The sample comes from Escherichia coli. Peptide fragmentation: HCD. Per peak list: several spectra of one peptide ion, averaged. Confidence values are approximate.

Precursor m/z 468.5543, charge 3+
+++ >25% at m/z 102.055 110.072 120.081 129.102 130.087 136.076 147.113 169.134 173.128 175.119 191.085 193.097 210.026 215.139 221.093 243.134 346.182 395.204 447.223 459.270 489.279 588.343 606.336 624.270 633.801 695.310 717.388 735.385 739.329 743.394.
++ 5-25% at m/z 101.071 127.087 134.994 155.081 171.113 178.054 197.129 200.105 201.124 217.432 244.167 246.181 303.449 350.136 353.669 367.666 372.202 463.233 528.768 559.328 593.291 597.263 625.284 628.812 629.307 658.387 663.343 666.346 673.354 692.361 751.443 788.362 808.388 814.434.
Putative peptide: M[+15.9949]AENQAHFLGNR
Probability: 99%
Runners-up: none
Backbone bonds with an ion: 9 of 11
Order not fixed by the main ion series: N4-Q5, G10-N11
Assigned peaks:
110.07: imm(H)
459.27: y4
606.34: y5
120.08: imm(F)
346.18: y3
447.22: prec-CH4SO³⁺
175.12: y1
102.06: imm(E)
743.39: y6
191.09: a2
528.77: y9²⁺
372.20: y6²⁺
814.43: y7
629.31: y11²⁺ M+1
597.26: b6-CH4SO
628.81: y11²⁺
155.08: b2-CH4SO
593.29: y10²⁺
463.23: y8-NH3²⁺
101.07: imm(Q)